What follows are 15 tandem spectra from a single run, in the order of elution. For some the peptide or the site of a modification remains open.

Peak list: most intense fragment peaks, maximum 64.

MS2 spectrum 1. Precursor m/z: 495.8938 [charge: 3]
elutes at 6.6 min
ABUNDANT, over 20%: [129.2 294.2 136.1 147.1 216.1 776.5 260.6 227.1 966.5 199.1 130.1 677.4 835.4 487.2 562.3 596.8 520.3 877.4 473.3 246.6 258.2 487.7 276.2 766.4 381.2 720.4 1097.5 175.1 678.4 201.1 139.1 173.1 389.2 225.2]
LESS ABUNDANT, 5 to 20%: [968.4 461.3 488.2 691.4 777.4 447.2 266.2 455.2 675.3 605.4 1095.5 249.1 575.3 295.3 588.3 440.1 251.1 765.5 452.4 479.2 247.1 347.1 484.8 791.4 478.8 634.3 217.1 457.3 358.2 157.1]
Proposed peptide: RHPEMDDSEIEK
Assignment confidence: almost certain, 99%
Intensity explained: 39%
Organism: Nitrosopumilus maritimus
Labelled peaks: 129.2 = a1 or y1-H2O | 147.1 = y1 | 258.2 = y2-H2O | 260.6 = b4^2 | 266.2 = a2 | 276.2 = y2 | 294.2 = b2 | 389.2 = y3 | 484.8 = b8^2 | 520.3 = b4 | 596.8 = y10^2 | 605.4 = y5 | 634.3 = b5-NH3 | 720.4 = y6 | 766.4 = b6 | 835.4 = y7 | 966.5 = y8 | 968.4 = b8 | 1095.5 = y9 | 1097.5 = b9

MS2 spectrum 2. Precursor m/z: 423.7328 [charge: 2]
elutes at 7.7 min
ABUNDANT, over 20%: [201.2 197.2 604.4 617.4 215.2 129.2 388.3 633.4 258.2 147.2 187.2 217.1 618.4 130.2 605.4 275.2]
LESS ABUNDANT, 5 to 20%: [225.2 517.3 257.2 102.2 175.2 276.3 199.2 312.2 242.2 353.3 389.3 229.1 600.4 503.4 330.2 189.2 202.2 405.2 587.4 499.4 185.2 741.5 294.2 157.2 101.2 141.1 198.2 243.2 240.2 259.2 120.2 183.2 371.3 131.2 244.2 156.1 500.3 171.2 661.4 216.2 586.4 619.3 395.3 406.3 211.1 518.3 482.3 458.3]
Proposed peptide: ELSELQK
Assignment confidence: more likely than not, 75%
Runners-up: EISQLEK [less likely, 10%]
The evidence is split between these peptides.
Labelled peaks (first sequence): 102.2 = a1 | 129.2 = y1-H2O | 147.2 = y1 | 215.2 = a2 | 225.2 = b2-H2O | 243.2 = b2 | 257.2 = y2-H2O | 258.2 = y2-NH3 | 275.2 = y2 | 312.2 = b3-H2O | 330.2 = b3 | 371.3 = y3-NH3 | 388.3 = y3 | 499.4 = y4-H2O | 517.3 = y4 | 518.3 = y4 13C | 586.4 = y5-H2O | 587.4 = y5-NH3 | 604.4 = y5 | 605.4 = y5 13C

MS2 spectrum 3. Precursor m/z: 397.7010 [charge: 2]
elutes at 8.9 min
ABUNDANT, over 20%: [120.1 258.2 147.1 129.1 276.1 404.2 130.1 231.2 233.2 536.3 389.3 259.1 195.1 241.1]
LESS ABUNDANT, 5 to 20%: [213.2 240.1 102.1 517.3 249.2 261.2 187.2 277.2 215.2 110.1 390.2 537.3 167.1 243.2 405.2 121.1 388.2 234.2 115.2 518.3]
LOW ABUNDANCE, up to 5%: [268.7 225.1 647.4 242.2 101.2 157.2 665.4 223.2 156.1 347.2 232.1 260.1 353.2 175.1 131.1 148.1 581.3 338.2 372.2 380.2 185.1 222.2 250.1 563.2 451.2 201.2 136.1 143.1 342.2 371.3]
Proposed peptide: no confident match

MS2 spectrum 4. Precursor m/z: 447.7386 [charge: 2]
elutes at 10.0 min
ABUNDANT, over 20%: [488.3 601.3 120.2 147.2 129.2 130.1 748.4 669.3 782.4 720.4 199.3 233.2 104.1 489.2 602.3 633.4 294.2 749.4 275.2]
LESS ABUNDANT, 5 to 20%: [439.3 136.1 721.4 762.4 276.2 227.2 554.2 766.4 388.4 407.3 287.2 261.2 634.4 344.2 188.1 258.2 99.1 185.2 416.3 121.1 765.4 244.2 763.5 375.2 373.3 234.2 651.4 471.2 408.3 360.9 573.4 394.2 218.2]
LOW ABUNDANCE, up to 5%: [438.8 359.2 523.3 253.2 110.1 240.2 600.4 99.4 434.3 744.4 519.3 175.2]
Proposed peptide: SREDLFK
Assignment confidence: almost certain, 99%
Intensity explained: 52%
Organism: Nitrosopumilus maritimus
Labelled peaks: 120.2 = imm. F | 129.2 = y1-H2O | 147.2 = y1 | 227.2 = b2-NH3 | 244.2 = b2 | 294.2 = y2 | 373.3 = b3 | 407.3 = y3 | 438.8 = precursor-H2O^2 | 471.2 = b4-NH3 | 488.3 = b4 | 489.2 = b4 13C | 573.4 = a5 | 601.3 = b5 | 602.3 = b5 13C | 633.4 = y5-H2O | 651.4 = y5 | 748.4 = b6 | 749.4 = b6 13C

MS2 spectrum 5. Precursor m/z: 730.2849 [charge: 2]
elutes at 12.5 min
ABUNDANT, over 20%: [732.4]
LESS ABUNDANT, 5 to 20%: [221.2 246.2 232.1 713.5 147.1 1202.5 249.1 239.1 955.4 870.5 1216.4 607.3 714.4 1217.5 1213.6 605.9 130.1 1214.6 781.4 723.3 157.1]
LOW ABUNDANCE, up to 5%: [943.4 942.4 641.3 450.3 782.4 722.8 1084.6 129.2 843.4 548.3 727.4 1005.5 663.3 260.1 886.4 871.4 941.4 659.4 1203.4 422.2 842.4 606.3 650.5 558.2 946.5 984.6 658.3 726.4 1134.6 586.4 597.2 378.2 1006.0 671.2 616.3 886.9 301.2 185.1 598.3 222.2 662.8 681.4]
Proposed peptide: no confident match

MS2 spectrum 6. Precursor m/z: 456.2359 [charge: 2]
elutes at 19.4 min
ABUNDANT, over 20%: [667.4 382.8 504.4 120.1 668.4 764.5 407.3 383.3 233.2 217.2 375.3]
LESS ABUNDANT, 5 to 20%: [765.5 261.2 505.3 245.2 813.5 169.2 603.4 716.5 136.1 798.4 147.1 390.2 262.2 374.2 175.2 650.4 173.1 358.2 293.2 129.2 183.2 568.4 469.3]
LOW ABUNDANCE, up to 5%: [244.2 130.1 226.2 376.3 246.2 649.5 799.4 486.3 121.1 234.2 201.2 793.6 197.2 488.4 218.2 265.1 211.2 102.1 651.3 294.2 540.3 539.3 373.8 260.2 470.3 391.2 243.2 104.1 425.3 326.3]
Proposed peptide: FPYEISR
Assignment confidence: almost certain, 98%
Intensity explained: 56%
Organism: Nitrosopumilus maritimus
Labelled peaks: 136.1 = imm. Y | 175.2 = y1 | 217.2 = a2 | 245.2 = b2 | 262.2 = y2 | 358.2 = y3-NH3 | 375.3 = y3 | 376.3 = y3 13C | 382.8 = y6^2 | 390.2 = b3-H2O | 486.3 = y4-H2O | 504.4 = y4 | 505.3 = y4 13C | 649.5 = y5-H2O | 667.4 = y5 | 668.4 = y5 13C | 764.5 = y6 | 765.5 = y6 13C

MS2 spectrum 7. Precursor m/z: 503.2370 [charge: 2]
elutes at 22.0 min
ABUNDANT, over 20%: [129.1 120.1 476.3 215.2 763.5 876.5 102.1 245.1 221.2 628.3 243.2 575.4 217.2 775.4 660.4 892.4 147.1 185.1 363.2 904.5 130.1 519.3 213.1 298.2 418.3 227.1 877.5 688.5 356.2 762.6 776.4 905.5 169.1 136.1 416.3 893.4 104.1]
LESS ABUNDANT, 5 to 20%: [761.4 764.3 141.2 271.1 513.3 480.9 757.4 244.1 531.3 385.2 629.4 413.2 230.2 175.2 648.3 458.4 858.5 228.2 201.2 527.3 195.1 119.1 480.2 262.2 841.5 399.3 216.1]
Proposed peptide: no peptide assigned

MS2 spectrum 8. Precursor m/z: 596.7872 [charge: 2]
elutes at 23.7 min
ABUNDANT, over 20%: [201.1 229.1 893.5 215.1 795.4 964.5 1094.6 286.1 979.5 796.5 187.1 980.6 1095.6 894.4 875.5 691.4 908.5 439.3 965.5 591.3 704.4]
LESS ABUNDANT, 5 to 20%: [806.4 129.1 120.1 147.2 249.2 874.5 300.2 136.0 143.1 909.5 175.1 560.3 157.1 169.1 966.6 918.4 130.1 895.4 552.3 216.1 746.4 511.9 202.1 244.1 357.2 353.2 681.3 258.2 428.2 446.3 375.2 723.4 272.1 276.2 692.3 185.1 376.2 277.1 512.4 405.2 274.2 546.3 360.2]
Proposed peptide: DLASDMNASIR
Assignment confidence: almost certain, 99%
Intensity explained: 34%
Organism: Nitrosopumilus maritimus
Labelled peaks: 157.1 = y1-H2O | 175.1 = y1 | 201.1 = a2 | 229.1 = b2 | 272.1 = a3 | 300.2 = b3 | 375.2 = y3 | 446.3 = y4 | 560.3 = y5 | 691.4 = y6 | 692.3 = y6 13C | 806.4 = y7 | 893.5 = y8 | 894.4 = y8 13C | 964.5 = y9 | 965.5 = y9 13C

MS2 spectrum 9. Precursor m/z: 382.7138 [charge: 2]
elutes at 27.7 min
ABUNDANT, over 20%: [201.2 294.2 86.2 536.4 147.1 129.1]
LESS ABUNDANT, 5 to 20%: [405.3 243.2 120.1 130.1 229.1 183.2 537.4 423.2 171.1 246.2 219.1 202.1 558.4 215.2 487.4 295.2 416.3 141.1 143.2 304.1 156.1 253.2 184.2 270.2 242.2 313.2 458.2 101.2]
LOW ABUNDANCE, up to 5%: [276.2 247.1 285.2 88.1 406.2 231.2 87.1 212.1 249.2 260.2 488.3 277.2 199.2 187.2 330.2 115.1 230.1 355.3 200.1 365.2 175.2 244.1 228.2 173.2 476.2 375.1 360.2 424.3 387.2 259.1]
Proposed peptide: no confident match

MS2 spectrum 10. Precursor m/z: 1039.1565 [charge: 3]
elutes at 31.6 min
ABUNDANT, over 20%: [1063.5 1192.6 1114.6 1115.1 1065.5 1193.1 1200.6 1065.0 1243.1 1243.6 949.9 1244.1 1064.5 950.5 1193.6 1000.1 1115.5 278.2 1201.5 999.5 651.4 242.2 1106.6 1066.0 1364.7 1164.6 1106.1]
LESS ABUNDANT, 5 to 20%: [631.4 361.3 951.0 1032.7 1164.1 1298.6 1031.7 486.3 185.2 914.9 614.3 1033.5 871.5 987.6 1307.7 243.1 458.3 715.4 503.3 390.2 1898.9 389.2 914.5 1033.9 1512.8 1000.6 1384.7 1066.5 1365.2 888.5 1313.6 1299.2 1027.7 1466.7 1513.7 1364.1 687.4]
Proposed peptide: IAGFNQTGVVMVANNSGAAIHPEADEEDMK
Assignment confidence: almost certain, 99%
Intensity explained: 53%
Organism: Nitrosopumilus maritimus
Labelled peaks: 185.2 = b2 | 242.2 = b3 | 278.2 = y2 | 361.3 = a4 | 389.2 = b4 | 486.3 = b5-NH3 | 503.3 = b5 | 614.3 = b6-NH3 | 631.4 = b6 | 651.4 = y5 | 715.4 = b7-NH3 | 871.5 = b9-NH3 | 888.5 = b9 | 914.5 = y17^2 | 949.9 = y18^2 | 987.6 = b10 | 999.5 = y19^2 | 1063.5 = y9 | 1064.5 = y9 13C | 1065.0 = y20^2 | 1114.6 = y21^2 | 1164.1 = y22^2 | 1192.6 = y23^2 | 1200.6 = y10 | 1201.5 = y10 13C | 1243.1 = y24^2 | 1313.6 = y11 | 1364.1 = y26^2 | 1384.7 = y12 | 1512.8 = y14 | 1513.7 = y14 13C | 1898.9 = y18

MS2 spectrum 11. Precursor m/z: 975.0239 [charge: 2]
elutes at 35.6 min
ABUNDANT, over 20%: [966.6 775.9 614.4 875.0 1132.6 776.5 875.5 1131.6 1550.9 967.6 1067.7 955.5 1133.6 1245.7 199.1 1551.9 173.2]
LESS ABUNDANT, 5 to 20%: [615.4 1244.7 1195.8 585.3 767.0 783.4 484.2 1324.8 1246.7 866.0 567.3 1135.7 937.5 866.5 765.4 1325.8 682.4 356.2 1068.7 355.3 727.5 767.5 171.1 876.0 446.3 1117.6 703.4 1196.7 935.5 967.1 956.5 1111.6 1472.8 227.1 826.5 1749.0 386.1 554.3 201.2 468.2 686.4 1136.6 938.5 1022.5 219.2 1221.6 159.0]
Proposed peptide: TVPTPEEQTPAAIPAWIK
Assignment confidence: almost certain, 99%
Intensity explained: 47%
Organism: Nitrosopumilus maritimus
Labelled peaks: 159.0 = imm. W | 173.2 = a2 | 201.2 = b2 | 446.3 = y3 | 468.2 = a5 | 614.4 = y5 | 615.4 = y5 13C | 727.5 = y6 | 767.0 = y14-H2O^2 | 775.9 = y14^2 | 826.5 = y15^2 | 875.0 = y16^2 | 955.5 = a9 | 966.6 = y9 | 1067.7 = y10 | 1068.7 = y10 13C | 1195.8 = y11 | 1196.7 = y11 13C | 1324.8 = y12 | 1325.8 = y12 13C | 1550.9 = y14 | 1551.9 = y14 13C | 1749.0 = y16

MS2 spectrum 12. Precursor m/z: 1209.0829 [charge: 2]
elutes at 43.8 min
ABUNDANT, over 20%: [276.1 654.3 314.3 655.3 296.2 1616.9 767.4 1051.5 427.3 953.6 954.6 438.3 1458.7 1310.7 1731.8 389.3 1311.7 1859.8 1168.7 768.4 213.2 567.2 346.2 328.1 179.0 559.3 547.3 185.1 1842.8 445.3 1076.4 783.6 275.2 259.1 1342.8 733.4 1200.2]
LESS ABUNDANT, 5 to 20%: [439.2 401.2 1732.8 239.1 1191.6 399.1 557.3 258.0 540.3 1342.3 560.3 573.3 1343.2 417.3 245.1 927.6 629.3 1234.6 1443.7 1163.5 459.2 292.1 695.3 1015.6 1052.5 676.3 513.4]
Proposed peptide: VLTMIQDGTFNNEWISEYQK picked at isotope +1
Assignment confidence: highly likely, 90%
Intensity explained: 34%
Labelled peaks: 185.1 = a2 | 213.2 = b2 | 275.2 = y2 | 296.2 = b3-H2O | 314.3 = b3 | 417.3 = a4 | 427.3 = b4-H2O | 438.3 = y3 | 445.3 = b4 | 540.3 = b5-H2O | 567.2 = y4 | 654.3 = y5 | 767.4 = y6 | 783.6 = b7-H2O | 953.6 = y7 | 1310.7 = y10 | 1311.7 = y10 13C

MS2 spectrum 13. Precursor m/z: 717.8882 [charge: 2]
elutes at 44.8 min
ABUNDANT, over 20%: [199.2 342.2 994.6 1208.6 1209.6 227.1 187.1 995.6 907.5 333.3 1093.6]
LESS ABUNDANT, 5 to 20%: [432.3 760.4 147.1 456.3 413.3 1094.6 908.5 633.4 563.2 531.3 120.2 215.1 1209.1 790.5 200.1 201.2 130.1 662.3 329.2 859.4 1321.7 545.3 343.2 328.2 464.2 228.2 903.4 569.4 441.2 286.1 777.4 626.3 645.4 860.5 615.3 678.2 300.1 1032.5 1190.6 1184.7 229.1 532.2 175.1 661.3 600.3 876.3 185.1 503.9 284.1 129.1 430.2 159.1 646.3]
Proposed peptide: LLDVSFNDVVWK
Assignment confidence: almost certain, 99%
Intensity explained: 65%
Organism: Nitrosopumilus maritimus
Labelled peaks: 120.2 = imm. F | 129.1 = y1-H2O | 130.1 = y1-NH3 | 147.1 = y1 | 159.1 = imm. W | 199.2 = a2 | 227.1 = b2 | 333.3 = y2 | 342.2 = b3 | 413.3 = a4 | 432.3 = y3 | 441.2 = b4 | 531.3 = y4 | 661.3 = y11^2 | 760.4 = y6 | 907.5 = y7 | 908.5 = y7 13C | 994.6 = y8 | 995.6 = y8 13C | 1093.6 = y9 | 1094.6 = y9 13C | 1190.6 = y10-H2O | 1208.6 = y10 | 1321.7 = y11

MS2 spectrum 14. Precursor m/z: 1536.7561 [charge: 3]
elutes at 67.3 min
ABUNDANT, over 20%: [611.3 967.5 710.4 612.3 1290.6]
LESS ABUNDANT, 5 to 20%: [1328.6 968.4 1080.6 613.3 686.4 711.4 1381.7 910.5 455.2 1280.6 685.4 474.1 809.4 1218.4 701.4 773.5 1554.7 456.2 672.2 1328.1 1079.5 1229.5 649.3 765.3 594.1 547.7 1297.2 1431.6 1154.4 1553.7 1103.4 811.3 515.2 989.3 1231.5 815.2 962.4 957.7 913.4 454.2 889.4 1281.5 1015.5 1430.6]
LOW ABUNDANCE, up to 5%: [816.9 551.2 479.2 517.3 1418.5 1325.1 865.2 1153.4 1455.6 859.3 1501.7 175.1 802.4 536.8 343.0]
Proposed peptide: unassigned

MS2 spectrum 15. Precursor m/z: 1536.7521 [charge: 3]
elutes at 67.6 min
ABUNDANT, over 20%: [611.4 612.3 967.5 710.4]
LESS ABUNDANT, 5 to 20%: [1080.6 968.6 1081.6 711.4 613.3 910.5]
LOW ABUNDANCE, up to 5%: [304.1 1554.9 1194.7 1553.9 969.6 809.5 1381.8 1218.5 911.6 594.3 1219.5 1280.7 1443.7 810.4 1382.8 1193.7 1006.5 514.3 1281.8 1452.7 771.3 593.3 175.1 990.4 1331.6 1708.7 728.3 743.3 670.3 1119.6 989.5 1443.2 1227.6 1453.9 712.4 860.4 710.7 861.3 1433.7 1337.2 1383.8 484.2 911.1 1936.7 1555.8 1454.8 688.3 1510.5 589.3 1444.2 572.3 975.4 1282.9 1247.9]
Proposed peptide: not identified

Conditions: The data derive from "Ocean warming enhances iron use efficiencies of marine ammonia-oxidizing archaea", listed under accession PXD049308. Organism of origin: Nitrosopumilus maritimus SCM1. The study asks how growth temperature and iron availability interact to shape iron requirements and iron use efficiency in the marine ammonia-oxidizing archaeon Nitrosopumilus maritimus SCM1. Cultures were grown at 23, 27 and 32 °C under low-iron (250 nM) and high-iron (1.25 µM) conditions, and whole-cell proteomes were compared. Mid-exponential cells; proteins extracted by modified bead-beating method, trypsin digested; LC-MS/MS on Dionex nanoLC coupled to Thermo Orbitrap Fusion. The sample: strain: SCM1; material: whole cells; medium: trace metal clean medium with 1 mM ammonia. Proteins were digested with trypsin. Mass spectrometer used: Orbitrap Fusion. Fragment masses are of low resolution, good to about 0.5 m/z.